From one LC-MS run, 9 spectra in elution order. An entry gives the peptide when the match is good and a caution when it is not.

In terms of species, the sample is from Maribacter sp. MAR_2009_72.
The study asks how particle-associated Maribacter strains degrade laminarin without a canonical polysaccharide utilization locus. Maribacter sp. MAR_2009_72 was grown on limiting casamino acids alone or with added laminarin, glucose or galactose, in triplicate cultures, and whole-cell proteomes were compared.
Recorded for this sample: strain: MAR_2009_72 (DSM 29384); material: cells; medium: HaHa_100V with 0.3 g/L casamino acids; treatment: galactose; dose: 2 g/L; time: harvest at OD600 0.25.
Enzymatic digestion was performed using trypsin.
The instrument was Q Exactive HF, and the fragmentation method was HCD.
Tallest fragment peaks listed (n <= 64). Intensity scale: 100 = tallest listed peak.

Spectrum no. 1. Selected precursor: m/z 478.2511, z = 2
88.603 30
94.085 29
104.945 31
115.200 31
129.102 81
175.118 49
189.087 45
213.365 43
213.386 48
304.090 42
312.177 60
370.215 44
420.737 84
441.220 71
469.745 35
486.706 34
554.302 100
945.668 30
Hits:
  DTGKIEHR - near certain
Fragment assignments: y1 (175.12), a2 (189.09), y2 (312.18), y6^2 (370.22), y7^2 (420.74), y3 (441.22), p-NH3^2 (469.75), y4 (554.30)

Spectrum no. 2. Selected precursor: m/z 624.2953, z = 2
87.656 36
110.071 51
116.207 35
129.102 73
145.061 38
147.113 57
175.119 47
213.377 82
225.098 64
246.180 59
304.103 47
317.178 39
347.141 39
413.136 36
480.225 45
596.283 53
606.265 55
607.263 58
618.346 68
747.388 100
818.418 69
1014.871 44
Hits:
  SGGNNAEAATEVK - very likely
Fragment assignments: y1-H2O (129.10), b2 (145.06), y1 (147.11), y2 (246.18), y6 (618.35), y7 (747.39), y8 (818.42)

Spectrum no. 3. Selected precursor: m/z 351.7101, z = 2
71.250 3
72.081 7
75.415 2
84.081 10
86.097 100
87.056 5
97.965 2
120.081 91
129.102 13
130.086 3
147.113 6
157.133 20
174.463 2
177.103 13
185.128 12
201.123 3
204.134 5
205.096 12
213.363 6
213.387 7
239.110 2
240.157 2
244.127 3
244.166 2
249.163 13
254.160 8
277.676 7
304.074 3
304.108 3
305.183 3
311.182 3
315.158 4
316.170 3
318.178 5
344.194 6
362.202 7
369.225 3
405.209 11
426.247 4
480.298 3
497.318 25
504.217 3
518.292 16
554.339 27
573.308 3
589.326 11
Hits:
  IALSGNK - very likely
Fragment assignments: K-NH3 immonium (84.08), L/I immonium (86.10), N immonium (87.06), y1-H2O (129.10), y1-NH3 (130.09), y1 (147.11), a2 (157.13), b2 (185.13), y2-NH3 (244.13), y3 (318.18), y4 (405.21), y5 (518.29), y6 (589.33)

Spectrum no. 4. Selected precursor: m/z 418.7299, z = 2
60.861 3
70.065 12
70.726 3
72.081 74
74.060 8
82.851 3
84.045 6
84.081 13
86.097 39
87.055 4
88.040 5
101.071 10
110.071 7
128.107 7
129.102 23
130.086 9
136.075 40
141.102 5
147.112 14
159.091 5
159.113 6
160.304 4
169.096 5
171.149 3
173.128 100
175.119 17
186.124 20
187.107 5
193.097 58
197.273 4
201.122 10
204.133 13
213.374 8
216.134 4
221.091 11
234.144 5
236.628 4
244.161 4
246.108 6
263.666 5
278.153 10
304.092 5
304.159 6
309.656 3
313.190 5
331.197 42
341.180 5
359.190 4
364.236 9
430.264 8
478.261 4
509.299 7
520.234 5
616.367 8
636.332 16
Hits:
  TVSASLMK - toss-up
Fragment assignments: V immonium (72.08), a1 (74.06), K-NH3 immonium (84.08), L/I immonium (86.10), y1-H2O (129.10), y1-NH3 (130.09), y1 (147.11), int. VS-CO (159.11), int. VS-H2O (169.10), a2 (173.13), int. VS (187.11), b2 (201.12), int. SAS (246.11), y2 (278.15), a4 (331.20), b4-H2O (341.18), b4 (359.19), y4 (478.26), y6 (636.33)

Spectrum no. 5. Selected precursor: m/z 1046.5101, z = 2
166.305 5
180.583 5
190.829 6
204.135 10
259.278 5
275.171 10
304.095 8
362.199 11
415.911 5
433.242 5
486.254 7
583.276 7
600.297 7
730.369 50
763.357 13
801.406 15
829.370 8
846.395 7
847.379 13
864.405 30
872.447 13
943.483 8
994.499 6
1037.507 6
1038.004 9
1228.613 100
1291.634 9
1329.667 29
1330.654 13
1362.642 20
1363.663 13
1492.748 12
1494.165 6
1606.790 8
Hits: unassigned

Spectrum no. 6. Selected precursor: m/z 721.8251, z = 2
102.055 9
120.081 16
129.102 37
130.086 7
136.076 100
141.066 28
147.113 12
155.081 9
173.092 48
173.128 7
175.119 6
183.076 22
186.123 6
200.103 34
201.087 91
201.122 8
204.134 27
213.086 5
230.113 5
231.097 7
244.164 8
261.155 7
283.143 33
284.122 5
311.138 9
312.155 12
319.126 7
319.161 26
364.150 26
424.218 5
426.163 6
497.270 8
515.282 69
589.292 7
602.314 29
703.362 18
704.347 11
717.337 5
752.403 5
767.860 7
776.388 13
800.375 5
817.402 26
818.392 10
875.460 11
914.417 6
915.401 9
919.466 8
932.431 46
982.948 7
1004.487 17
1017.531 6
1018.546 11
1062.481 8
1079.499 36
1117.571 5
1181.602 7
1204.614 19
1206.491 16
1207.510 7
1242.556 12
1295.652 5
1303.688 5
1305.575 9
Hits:
  GEYFENTSPVDGK - near certain
Fragment assignments: E immonium (102.06), F immonium (120.08), y1-H2O (129.10), y1-NH3 (130.09), Y immonium (136.08), y1 (147.11), y2-H2O (186.12), y2 (204.13), int. PVD (312.16), y3 (319.16), y5-H2O (497.27), y5 (515.28), y6 (602.31), y7 (703.36), y8-NH3 (800.38), y8 (817.40)
Looks chimeric with: EATETQSLVSLEVNSNEGKK (3+), giving b2 (201.09), y7 (776.39), y8 (875.46), y11 (1204.61), y12 (1303.69)

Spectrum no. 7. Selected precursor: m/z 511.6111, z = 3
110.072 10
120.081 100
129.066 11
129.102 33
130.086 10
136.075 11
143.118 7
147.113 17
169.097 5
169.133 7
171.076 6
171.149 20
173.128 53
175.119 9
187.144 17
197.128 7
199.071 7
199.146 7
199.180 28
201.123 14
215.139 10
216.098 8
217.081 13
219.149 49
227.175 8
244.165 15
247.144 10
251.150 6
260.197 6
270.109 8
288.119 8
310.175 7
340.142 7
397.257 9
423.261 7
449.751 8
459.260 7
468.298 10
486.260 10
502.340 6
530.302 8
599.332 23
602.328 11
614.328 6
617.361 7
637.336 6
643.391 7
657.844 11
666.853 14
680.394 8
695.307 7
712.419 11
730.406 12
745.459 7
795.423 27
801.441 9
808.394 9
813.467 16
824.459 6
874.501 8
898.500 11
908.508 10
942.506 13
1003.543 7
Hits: unassigned

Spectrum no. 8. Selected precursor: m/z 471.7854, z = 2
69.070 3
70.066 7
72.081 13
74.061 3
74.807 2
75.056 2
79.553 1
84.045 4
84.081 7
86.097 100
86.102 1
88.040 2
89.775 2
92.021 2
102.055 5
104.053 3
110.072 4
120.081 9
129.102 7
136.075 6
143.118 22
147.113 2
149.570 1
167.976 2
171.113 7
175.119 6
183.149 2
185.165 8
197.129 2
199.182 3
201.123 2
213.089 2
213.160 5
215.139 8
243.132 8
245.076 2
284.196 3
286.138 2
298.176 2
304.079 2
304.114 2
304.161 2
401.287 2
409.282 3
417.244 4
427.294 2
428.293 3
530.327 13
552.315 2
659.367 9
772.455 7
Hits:
  ALVELIER - toss-up
  AVLELIER - long shot
Two adjacent residues could be the other way round.
Fragment assignments, taking the likeliest candidate: V immonium (72.08), E-H2O immonium (84.05), L/I immonium (86.10), E immonium (102.06), y1 (175.12), int. LV-CO (185.17), int. LV (213.16), int. EL-CO (215.14), int. EL (243.13), b3 (284.20), y2 (304.16), y3 (417.24), y4 (530.33), y5 (659.37)

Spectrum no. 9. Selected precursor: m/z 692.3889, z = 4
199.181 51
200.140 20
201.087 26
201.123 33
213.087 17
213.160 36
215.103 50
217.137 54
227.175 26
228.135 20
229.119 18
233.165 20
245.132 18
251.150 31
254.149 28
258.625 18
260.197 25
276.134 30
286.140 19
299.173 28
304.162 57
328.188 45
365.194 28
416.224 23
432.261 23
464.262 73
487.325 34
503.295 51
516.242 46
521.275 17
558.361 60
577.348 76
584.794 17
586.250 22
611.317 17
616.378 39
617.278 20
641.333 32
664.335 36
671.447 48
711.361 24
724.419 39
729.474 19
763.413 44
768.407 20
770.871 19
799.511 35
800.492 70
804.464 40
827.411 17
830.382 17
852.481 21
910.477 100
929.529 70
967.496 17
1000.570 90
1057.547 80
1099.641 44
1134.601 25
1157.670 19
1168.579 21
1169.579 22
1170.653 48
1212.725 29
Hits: no reliable match